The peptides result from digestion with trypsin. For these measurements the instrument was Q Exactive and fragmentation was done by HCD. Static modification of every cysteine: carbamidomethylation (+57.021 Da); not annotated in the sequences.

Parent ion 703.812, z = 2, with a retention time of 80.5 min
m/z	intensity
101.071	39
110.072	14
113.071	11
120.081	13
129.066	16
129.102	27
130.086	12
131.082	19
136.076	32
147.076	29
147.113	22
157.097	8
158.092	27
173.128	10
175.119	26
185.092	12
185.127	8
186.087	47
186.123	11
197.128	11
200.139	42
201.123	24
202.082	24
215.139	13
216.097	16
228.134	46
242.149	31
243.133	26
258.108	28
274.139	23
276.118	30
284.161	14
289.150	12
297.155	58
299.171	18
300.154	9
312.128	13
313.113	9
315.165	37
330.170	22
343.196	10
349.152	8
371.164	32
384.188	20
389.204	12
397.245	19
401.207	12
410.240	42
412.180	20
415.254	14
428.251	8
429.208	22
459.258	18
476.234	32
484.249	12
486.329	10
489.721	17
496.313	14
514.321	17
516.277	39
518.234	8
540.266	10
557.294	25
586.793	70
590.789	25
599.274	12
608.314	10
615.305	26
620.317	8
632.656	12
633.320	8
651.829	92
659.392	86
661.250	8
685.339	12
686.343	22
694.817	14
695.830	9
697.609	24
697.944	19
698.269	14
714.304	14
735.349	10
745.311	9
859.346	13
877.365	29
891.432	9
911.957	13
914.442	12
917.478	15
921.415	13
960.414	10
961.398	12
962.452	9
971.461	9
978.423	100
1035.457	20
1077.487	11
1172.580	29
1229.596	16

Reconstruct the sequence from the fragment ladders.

Precursor neutral mass is 1405.609 Da (m/z 703.812, charge state 2+).

Reading the y ions from the C-terminus, with water plus a proton (19.018) as the start:
y? 371.164: +352.146 = a stretch of undetermined residues
y? 484.249: +113.085 = L/I
y? 599.274: +115.025 = D
y? 714.304: +115.030 = D
y? 877.365: +163.061 = Y
y? 978.423: +101.058 = T
y? 1077.487: +99.064 = V
Remaining mass between the last y ion and MH+: 329.13 = a stretch of undetermined residues

b ions read from the N-terminal end; the starting point is a proton (1.007):
b? 129.066: +128.059 = a gap (could be Q, or A + G, in either order)
b? 216.097: +87.031 = S
b? 429.208: +213.111 = a gap (could be G + R, or N + V, in either order)

Given the precursor mass, the b ion at 216.097 and the y ion at 1077.487 break bonds that are 114.04 apart: N

The steps fix [128.059 Da]SNVTYDDL[352.146 Da], where a mass stands for residues that they leave open. Each L may be isoleucine.

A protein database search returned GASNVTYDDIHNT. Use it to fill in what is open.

- GA: calculated 128.059, observed 128.059
- HNT: calculated 352.150, observed 352.146
Total: 1405.611 Da calculated, 1405.609 Da from the precursor.

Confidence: 99%
Peak labels: {"y8": 978.42, "int(NVT-H2O)": 297.16, "a2": 101.07, "int(NVT)": 315.17, "immonium Y": 136.08, "y3": 371.16, "y7": 877.37, "b5": 429.21, "b5-NH3": 412.18, "y8^2": 489.72, "b2": 129.07, "b3": 216.10, "parent-H2O^2": 694.82, "immonium H": 110.07, "y6": 714.30, "y7-H2O": 859.35, "b4-H2O": 312.13, "y8-NH3": 961.40, "y5": 599.27, "y4": 484.25, "y9": 1077.49, "y8-H2O": 960.41, "b4-NH3": 313.11}